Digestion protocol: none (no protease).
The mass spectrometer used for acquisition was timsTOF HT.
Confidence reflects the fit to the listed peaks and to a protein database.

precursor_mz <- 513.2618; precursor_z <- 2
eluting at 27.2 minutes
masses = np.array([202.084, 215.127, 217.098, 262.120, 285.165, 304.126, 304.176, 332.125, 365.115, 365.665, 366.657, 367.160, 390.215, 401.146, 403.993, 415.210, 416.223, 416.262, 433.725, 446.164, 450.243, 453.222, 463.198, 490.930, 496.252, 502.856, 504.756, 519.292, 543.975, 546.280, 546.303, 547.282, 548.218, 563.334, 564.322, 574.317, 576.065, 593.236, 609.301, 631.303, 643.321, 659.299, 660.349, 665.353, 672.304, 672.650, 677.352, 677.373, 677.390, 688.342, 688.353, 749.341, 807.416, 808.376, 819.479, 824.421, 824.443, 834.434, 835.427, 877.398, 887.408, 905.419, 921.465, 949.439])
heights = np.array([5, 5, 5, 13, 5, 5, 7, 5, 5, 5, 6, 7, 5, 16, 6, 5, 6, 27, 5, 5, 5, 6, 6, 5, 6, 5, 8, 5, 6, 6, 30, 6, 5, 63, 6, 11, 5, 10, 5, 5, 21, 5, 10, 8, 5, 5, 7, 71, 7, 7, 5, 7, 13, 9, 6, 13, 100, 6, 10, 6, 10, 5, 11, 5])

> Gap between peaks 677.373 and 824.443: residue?
The observed gap, 147.070, agrees with the residue mass of phenylalanine (F), 147.068.

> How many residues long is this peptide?
Its length is 8 residues.

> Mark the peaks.
y3 +RQL (416.262) | y4 +F (563.334) | y5 +N (677.373) | y6 +F (824.443) | b2 +SN (202.084) | b4 +FN (463.198) | y4-NH3 (546.303) | y5-NH3 (660.349) | y6-NH3 (807.416) | y7-NH3 (921.465) | b3-NH3 (332.125) | b4-NH3 (446.164) | b5-NH3 (593.236) | b6-NH3 (749.341) | b7-NH3 (877.398) | parent-NH3^2+ (504.756) | int NF (262.120) | int FR (304.176) | int NFRQ (546.280)

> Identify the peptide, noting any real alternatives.
1. SNFNFRQL 0.99